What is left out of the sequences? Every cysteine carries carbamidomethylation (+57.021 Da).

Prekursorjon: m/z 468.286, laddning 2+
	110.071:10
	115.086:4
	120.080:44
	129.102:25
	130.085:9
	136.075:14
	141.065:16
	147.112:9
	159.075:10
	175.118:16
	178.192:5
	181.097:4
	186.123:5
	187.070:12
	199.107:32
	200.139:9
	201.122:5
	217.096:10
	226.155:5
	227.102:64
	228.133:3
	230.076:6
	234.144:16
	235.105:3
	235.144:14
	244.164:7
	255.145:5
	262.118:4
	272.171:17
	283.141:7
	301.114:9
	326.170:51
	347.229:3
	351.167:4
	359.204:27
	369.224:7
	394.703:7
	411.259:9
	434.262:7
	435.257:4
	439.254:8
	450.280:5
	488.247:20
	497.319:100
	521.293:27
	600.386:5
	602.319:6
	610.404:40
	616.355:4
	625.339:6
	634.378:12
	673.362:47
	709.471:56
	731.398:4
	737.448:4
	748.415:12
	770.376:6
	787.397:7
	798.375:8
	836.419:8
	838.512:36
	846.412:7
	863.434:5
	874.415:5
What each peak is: 175.118 y1, 199.107 a2, 226.155 internal PK, 227.102 b2, 255.145 y2-NH3, 272.171 y2, 326.170 b3, 411.259 a4, 439.254 b4, 497.319 y4, 610.404 y5, 709.471 y6, 838.512 y7
Sequence: PEVLPKPR (prob. 99%)
Theoretical neutral mass: 934.5600 Da | Intensity explained: 46% | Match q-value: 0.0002 | Source protein: Cytochrome c oxidase subunit 6C (COX6C, P09669) | Species: Homo sapiens | Observed mass: 934.557 Da | Termini: one end was not made by the enzyme

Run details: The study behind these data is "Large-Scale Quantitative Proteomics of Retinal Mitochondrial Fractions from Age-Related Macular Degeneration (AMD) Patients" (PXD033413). The sample was obtained from Homo sapiens. Sample details: material: retinal pigment epithelium, organelle-enriched fraction; clinical group: early AMD (Minnesota Grading System stage 2). The digesting enzyme was trypsin. Instrument: Orbitrap Fusion Lumos.